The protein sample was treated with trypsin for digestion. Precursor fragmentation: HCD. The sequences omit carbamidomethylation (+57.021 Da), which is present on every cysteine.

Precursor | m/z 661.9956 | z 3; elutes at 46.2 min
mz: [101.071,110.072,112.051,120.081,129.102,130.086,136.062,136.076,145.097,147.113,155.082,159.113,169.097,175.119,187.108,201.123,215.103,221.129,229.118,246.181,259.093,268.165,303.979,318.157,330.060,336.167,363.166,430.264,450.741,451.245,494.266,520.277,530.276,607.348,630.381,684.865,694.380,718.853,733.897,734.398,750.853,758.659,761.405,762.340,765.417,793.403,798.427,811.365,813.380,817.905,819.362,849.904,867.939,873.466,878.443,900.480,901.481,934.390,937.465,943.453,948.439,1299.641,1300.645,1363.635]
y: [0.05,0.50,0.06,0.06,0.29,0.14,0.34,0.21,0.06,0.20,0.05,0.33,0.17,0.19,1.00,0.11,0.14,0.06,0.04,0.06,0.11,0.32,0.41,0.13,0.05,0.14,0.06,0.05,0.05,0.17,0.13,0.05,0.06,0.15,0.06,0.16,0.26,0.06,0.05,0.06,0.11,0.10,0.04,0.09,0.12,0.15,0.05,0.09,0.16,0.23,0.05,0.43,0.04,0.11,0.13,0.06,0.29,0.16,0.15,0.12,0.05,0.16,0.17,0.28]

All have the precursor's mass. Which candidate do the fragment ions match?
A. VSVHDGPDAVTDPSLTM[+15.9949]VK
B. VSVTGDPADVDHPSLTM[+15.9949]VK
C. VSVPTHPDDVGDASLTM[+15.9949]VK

The answer is C, VSVPTHPDDVGDASLTM[+15.9949]VK. How many b and y ions match? 7 for A, 7 for B and 12 for C.

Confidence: firm, 99%
Assigned peaks: 187.108: b(2), 110.072: imm H, 849.904: y(16) 2+, 159.113: a(2), 268.165: b(3)-H2O, 129.102: y(1)-H2O, 1363.635: y(13), 694.380: y(6), 817.905: y(16)-CH4SO 2+, 147.113: y(1), 169.097: b(2)-H2O, 1300.645: y(13)-CH4SO 13C, 1299.641: y(13)-CH4SO, 937.465: y(9), 607.348: y(5), 336.167: int(PTH), 215.103: int(DV), 130.086: y(1)-NH3, 494.266: y(4), 318.157: int(PTH-H2O), 765.417: y(7), 201.123: int(SL), 750.853: y(14) 2+, 873.466: y(9)-CH4SO, 246.181: y(2), 630.381: y(6)-CH4SO, 718.853: y(14)-CH4SO 2+, 948.439: b(9), 430.264: y(4)-CH4SO